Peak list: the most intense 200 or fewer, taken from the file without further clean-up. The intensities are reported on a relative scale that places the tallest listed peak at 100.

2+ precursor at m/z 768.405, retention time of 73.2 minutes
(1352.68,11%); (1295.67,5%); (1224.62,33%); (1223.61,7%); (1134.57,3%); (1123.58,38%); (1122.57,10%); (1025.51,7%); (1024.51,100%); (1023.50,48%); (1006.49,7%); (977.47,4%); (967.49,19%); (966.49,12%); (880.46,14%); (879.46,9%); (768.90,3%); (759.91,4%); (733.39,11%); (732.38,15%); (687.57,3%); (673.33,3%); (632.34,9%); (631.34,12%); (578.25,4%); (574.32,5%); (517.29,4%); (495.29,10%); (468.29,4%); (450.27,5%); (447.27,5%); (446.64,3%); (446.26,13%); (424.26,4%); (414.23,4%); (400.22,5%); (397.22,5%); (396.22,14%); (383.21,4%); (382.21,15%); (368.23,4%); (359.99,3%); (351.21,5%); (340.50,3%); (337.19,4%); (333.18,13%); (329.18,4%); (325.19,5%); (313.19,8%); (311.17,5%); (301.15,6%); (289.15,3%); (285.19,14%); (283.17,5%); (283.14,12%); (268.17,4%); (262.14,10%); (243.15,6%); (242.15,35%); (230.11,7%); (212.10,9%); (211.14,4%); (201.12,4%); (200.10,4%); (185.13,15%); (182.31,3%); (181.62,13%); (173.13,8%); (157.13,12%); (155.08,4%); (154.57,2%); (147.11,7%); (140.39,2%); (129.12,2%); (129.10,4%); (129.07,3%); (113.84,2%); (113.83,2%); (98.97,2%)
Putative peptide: LAGATVGSFTGGALADK 99%
Molecular formula: C67H110N18O23
Precursor neutral mass: 1534.795 Da
Termini: one end was not made by the enzyme
Peak annotations:
1023.50  y11
242.15  b3
732.38  y8
185.13  b2
396.22  b5-H2O
285.19  a4
333.18  y3
446.26  y4
157.13  a2
966.49  y10
631.34  y7
733.39  y8 isotope
1122.57  y12
262.14  y2
495.29  b6-H2O
212.10  internal-GAT-H2O
632.34  y7 isotope
879.46  y9
313.19  b4
230.11  internal-GAT
1223.61  y13
147.11  y1
243.15  b3 isotope
447.27  y4 isotope
397.22  b5-H2O isotope
574.32  y6
129.10  y1-H2O
200.10  internal-AGA
329.18  internal-GATV
517.29  y5
414.23  b5

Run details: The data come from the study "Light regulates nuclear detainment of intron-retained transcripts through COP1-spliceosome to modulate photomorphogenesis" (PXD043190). The biological material was derived from Arabidopsis thaliana. Sample details: genotype: DCS1 overexpression (YFP tag); treatment: immunoprecipitation bait DCS1 (YFP tag). For digestion, trypsin was used. Which instrument and fragmentation? Orbitrap Fusion and HCD.